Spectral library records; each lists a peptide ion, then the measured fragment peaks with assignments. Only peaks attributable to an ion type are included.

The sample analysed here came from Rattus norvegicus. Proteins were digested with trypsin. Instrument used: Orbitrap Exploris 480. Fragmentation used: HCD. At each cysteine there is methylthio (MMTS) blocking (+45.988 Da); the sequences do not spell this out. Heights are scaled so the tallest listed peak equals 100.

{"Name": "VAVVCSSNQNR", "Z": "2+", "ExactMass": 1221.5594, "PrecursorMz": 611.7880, "data": {"143.118": [20, "a2"], "171.113": [58, "b2"], "171.149": [16, "VV-CO internal"], "175.119": [7, "y1"], "199.144": [9, "VV internal"], "270.181": [47, "b3"], "341.255": [5, "a4"], "369.250": [5, "b4"], "419.179": [4, "AVVC internal"], "531.264": [5, "y4"], "618.294": [13, "y5"], "705.326": [31, "y6"], "854.323": [100, "y7"], "936.365": [4, "y8-NH3"], "953.393": [63, "y8"], "1052.461": [20, "y9"], "1123.493": [8, "y10"]}}
Probability correct: 0.99

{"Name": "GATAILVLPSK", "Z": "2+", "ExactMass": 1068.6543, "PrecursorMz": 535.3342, "data": {"129.066": [9, "b2"], "129.102": [5, "y1-H2O"], "145.097": [7, "AT-CO internal"], "147.113": [10, "y1"], "155.081": [5, "AT-H2O internal"], "157.134": [4, "AI-CO internal"], "173.092": [11, "AT internal"], "183.149": [4, "LP-CO internal"], "185.092": [6, "PS internal"], "185.128": [3, "AI internal"], "185.165": [3, "LV-CO internal"], "199.180": [16, "IL-CO internal"], "211.144": [3, "LP internal"], "212.103": [26, "b3-H2O"], "213.160": [5, "LV internal"], "227.175": [16, "IL internal"], "230.113": [20, "b3"], "234.145": [8, "y2"], "268.167": [3, "TAI-H2O internal"], "273.157": [3, "a4"], "283.140": [42, "b4-H2O"], "286.179": [5, "TAI internal"], "298.213": [3, "AIL internal"], "301.151": [24, "b4"], "313.187": [7, "y3-H2O"], "326.245": [10, "ILV internal"], "331.197": [100, "y3"], "386.240": [6, "a5"], "396.225": [10, "b5-H2O"], "397.284": [4, "AILV internal"], "414.234": [10, "b5"], "444.281": [31, "y4"], "462.301": [6, "y9-H2O++"], "509.309": [5, "b6-H2O"], "526.332": [4, "p-H2O++"], "527.323": [4, "b6"], "543.351": [30, "y5"], "608.375": [5, "b7-H2O"], "626.390": [3, "b7"], "656.434": [63, "y6"], "769.520": [44, "y7"], "840.556": [17, "y8"], "941.611": [5, "y9"]}}
Probability correct: 0.99